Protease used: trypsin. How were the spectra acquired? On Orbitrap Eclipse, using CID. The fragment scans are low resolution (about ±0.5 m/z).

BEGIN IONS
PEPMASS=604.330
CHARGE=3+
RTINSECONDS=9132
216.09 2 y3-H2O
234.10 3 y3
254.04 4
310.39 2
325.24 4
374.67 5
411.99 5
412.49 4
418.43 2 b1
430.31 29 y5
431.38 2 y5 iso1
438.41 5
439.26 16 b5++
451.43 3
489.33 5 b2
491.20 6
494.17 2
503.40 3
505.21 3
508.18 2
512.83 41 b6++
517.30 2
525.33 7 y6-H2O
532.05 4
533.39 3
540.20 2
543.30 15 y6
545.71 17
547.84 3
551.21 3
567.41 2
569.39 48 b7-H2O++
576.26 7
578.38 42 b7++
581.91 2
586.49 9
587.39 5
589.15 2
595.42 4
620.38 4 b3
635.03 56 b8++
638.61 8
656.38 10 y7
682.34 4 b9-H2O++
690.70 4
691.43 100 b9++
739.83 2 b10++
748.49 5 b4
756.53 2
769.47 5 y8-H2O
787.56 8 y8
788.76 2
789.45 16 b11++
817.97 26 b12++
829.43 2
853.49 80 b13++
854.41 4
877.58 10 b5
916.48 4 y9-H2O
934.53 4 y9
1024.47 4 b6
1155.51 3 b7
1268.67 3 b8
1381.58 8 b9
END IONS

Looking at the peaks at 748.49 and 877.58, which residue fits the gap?
Subtraction gives 129.09, which matches the residue mass of glutamate (E) (129.04).

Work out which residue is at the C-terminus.
S = serine.

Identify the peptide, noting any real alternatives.
[TMTpro]-LAMQEFMILPVGAS
Conf.: very high

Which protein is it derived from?
Alpha-enolase (Eno1, P17182), residues 163 to 176; number of other genes with the same peptide: 2.

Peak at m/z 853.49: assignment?
The peak at m/z 853.49 comes from b13++, that is, the first 13 residues (LAMQEFMILPVGA), charge 2+.

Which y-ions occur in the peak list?
y3, y5, y6, y7, y8 and y9.